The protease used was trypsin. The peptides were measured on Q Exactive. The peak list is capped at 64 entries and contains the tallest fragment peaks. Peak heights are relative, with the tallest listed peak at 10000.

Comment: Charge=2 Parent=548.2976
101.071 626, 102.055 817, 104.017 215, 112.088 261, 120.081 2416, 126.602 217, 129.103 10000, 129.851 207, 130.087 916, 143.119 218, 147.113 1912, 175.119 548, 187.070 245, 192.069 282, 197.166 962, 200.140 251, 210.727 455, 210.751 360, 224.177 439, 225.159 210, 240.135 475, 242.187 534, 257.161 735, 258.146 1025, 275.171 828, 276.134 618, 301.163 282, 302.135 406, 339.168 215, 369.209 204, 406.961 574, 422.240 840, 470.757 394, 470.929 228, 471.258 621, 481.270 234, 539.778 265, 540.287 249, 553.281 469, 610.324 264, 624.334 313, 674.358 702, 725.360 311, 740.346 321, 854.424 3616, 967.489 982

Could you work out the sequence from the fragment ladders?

Precursor at m/z 548.2976 and 2+, hence neutral mass 1094.581 Da.

y series, reading in from the C-terminus, initial value water plus a proton (19.018):
y1 147.113: +128.095 = K
y2 275.171: +128.058 = Q
y3 422.240: +147.069 = F
y4 553.281: +131.041 = M
y6 725.360: +172.079 = perhaps A + T (order unknown)
y8 967.489: +242.129 = perhaps E + L/I, or K + N (order unknown)
Mass difference, last y ion to MH+: 128.10 = K

We read the b series from the N-terminus, starting from a proton (1.007):
b2 242.187: +241.180 = perhaps K + L/I (order unknown)
b 674.358: +432.171 = a gap (residues unknown)
Step from the last b ion to MH+ less water: 403.22 = a gap (residues unknown)

Joining the ladders at b 242.187 and y 967.489: 113.08 = L/I
Joining the ladders at b 242.187 and y 725.360: 129.05 = E

Reading, N- to C-terminus: KLE<gap 172.079>MFQK (unresolved stretches are given as masses). Leu and Ile weigh the same, so both are written L.

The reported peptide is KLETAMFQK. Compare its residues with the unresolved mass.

Gap 172.079 -> TA (172.085)
The peptide's calculated mass is 1094.579 Da.

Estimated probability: 0.99
Fragment ions: imm Q = 101.071 | imm E = 102.055 | imm F = 120.081 | y(1)-H2O = 129.103 | y(1)-NH3 = 130.087 | y(1) = 147.113 | b(2)-H2O = 224.177 | b(2)-NH3 = 225.159 | b(2) = 242.187 | y(2)-H2O = 257.161 | y(2)-NH3 = 258.146 | y(2) = 275.171 | internal FQ = 276.134 | internal ETA = 302.135 | y(3) = 422.240 | parent-NH3^2 = 539.778 | y(4) = 553.281 | b(6) = 674.358 | y(6) = 725.360 | y(7) = 854.424 | y(8) = 967.489